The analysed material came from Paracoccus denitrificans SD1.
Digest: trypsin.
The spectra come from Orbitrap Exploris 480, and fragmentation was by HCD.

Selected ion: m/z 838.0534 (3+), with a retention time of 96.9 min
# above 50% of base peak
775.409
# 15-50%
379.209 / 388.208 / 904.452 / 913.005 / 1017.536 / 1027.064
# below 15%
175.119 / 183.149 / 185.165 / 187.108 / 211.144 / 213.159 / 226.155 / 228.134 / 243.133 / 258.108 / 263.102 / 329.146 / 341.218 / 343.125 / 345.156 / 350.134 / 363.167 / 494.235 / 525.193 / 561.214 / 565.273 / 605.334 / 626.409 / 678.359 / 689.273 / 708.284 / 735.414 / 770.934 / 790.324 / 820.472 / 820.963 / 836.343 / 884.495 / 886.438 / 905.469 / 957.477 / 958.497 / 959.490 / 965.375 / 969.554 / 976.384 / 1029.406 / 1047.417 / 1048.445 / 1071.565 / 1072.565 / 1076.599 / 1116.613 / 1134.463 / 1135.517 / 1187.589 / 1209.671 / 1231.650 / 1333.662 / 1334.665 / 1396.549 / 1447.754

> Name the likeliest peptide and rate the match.
GDSTAEQTDAASFDVLEPLADGFR
Confidence: firm

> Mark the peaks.
175.119 y1, 183.149 PL-CO internal, 185.165 VL-CO internal, 211.144 PL internal, 213.159 VL internal, 243.133 LE internal, 258.108 EQ internal, 263.102 FD internal, 329.146 AEQ internal, 343.125 b4-H2O, 350.134 SFD internal, 379.209 y3, 388.208 y7++, 494.235 y4, 561.214 b6, 565.273 y5, 678.359 y6, 689.273 b7, 775.409 y7, 790.324 b8, 886.438 y8-H2O, 904.452 y8, 976.384 b10, 1017.536 y9, 1029.406 b11-H2O, 1047.417 b11, 1116.613 y10, 1134.463 b12, 1396.549 b14

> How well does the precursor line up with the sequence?
That is an error of -0.7 ppm, since the calculated m/z is 838.0540.

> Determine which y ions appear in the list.
y1, y3, y4, y5, y6, y7, y8, y9 and y10.

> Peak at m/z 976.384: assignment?
The signal at m/z 976.384 is annotated b10: the first 10 residues (GDSTAEQTDA), charge 1+.